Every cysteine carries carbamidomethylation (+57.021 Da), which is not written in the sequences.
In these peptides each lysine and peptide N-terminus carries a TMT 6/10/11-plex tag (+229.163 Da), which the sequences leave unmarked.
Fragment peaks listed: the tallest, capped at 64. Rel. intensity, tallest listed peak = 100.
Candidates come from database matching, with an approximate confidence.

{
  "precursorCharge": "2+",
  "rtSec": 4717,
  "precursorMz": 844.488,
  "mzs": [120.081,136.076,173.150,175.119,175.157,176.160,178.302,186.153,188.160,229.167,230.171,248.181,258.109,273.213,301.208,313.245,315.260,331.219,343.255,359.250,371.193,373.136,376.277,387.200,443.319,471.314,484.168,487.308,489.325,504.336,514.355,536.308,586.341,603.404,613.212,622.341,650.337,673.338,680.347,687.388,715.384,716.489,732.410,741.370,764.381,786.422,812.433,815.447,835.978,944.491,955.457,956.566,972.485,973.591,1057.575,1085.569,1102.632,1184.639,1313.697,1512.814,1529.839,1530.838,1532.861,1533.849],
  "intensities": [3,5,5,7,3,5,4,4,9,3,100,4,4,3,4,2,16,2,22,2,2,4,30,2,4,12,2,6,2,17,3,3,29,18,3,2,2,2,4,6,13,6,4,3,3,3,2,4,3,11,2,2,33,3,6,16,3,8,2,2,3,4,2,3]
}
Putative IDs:
* LQDEQEIVQK	0.99
Modifications: only the fixed ones; Calculated monoisotopic mass: 1686.9558 Da; Bonds covered: 8 of 9; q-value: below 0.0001; From protein: Nesprin-1 (Syne1, Q6ZWR6); Measured neutral mass: 1686.961 Da
Peak assignments:
230.171,tag ion
258.109,int. EQ
315.260,a1
343.255,b1
359.250,y1-NH3
371.193,int. QEI
373.136,int. QDE
376.277,y1
443.319,a2
471.314,b2
487.308,y2-NH3
504.336,y2
586.341,b3
603.404,y3
687.388,a4
715.384,b4
716.489,y4
835.978,prec-NH3++
944.491,a6
955.457,b6-NH3
956.566,y6-NH3
972.485,b6
973.591,y6
1057.575,a7
1085.569,b7
1102.632,y7
1184.639,b8

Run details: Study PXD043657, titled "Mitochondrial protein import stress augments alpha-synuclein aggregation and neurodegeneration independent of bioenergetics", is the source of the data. The sample derives from Mus musculus. Experimental condition: material: spinal cord, Triton X-100 insoluble fraction; extract: 0.5% Triton X-100 insoluble fraction. enzyme=trypsin. Data acquired on Orbitrap Fusion Lumos.